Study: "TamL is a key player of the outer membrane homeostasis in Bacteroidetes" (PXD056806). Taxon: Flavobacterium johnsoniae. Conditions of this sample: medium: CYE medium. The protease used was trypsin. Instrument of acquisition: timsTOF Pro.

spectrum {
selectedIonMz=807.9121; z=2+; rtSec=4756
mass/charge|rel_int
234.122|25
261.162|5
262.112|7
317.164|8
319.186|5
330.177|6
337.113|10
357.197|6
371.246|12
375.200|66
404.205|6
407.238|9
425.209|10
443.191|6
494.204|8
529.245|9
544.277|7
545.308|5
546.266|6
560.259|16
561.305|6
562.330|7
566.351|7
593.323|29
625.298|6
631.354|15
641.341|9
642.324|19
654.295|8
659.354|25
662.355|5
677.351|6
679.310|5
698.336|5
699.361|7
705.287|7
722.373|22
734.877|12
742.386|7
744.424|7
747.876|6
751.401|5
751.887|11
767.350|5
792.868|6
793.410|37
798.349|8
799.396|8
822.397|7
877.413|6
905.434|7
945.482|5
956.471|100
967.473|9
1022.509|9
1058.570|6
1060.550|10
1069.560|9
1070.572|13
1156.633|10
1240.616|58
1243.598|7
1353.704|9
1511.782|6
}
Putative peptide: NFLGNIYAEADIFK - confident, 99%
PTMs: none
Monoisotopic mass: 1613.8090 Da
Matched intensity: 60%
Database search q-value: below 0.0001
Organism: Flavobacterium johnsoniae
Precursor neutral mass: 1613.810 Da
Ions assigned: {"234.122": "a2", "261.162": "internal FL", "357.197": "b3-H2O", "375.200": "b3", "529.245": "b5-NH3", "546.266": "b5", "593.323": "y5", "631.354": "a6", "641.341": "b6-H2O", "642.324": "b6-NH3", "659.354": "b6", "677.351": "y12²⁺", "722.373": "y6", "742.386": "y13-NH3²⁺", "793.410": "y7", "799.396": "parent-NH3²⁺", "956.471": "y8", "1022.509": "b9", "1069.560": "y9", "1240.616": "y11", "1353.704": "y12"}